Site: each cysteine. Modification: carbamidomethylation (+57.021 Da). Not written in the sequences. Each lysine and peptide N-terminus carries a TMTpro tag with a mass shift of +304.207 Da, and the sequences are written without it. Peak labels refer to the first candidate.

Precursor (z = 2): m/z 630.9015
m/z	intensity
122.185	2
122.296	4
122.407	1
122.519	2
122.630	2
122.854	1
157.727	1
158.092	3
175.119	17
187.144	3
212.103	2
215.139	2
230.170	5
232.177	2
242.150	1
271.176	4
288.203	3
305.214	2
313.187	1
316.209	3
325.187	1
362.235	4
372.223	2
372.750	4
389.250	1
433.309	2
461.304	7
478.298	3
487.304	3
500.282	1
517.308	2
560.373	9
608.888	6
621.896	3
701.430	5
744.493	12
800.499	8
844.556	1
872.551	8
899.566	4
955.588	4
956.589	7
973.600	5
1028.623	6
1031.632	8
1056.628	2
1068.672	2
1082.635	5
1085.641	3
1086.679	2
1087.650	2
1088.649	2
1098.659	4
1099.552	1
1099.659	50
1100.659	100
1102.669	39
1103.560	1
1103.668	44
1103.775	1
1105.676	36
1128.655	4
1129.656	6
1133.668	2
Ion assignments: 158.092 -> y1-NH3+, 175.119 -> y1+, 271.176 -> y2-NH3+, 288.203 -> y2+, 305.214 -> whole tag, 313.187 -> int. ALQ, 362.235 -> b1+, 372.223 -> y3-NH3+, 389.250 -> y3+, 433.309 -> a2+, 461.304 -> b2+, 500.282 -> y4-NH3+, 517.308 -> y4+, 560.373 -> b3+, 621.896 -> p-H2O++, 701.430 -> y6+, 744.493 -> b5+, 800.499 -> y7+, 844.556 -> a6+, 872.551 -> b6+, 899.566 -> y8+, 955.588 -> b7-H2O+, 973.600 -> b7+, 1068.672 -> b8-H2O+, 1086.679 -> b8+
Interpretation: GVVALQTLR (prob. 99%)
Mods: only the fixed ones | Elemental formula: C50[13C]7H102N14[15N]2O15 | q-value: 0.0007 | Species: Mus musculus | Measured neutral mass: 1259.788 Da | Stretches of unproven order: A4-L5

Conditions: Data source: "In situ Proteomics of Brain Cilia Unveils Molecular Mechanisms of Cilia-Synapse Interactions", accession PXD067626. Sample organism: Mus musculus. Sample details: extract: streptavidin-enriched biotinylated proteins; fraction: fraction 10. The proteins underwent trypsin digestion. Fragmentation was carried out by HCD.